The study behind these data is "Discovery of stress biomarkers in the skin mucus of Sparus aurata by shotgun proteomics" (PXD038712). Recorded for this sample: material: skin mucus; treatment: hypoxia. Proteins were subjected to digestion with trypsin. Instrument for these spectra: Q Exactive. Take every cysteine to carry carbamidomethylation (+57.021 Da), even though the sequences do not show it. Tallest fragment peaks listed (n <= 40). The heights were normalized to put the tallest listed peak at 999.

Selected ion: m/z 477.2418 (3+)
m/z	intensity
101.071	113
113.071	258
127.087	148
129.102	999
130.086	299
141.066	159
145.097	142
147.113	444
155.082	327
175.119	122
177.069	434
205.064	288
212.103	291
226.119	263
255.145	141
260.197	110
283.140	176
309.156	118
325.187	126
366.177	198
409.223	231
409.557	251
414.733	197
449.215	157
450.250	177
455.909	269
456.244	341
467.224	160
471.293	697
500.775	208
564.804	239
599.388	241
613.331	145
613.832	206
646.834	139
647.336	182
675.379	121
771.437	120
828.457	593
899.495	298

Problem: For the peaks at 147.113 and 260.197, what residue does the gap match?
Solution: A gap of 113.084 fits leucine or isoleucine (L/I), residue mass 113.084.

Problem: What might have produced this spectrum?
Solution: M(ox)GPGATAGGDKPNLK
Probability correct: 0.99
Alternative assignments: none found

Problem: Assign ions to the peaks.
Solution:
147.11 → y(1)
260.20 → y(2)
471.29 → y(4)
599.39 → y(5)
771.44 → y(7)
828.46 → y(8)
414.73 → y(8)++
899.50 → y(9)
450.25 → y(9)++
500.78 → y(10)++
564.80 → y(12)++
613.33 → y(13)++
409.22 → y(13)+++
205.06 → b(2)
129.10 → y(1)-H2O
130.09 → y(1)-NH3
141.07 → b(2)-CH4SO
366.18 → b(5)-CH4SO
467.22 → b(6)-CH4SO
177.07 → a(2)
455.91 → p-CH4SO+++
127.09 → internal-GP-CO
155.08 → internal-GP
212.10 → internal-PN
226.12 → internal-PGA
283.14 → internal-GPGA
325.19 → internal-PNL
409.56 → y(13)+++ isotope
456.24 → p-CH4SO+++ isotope
613.83 → y(13)++ isotope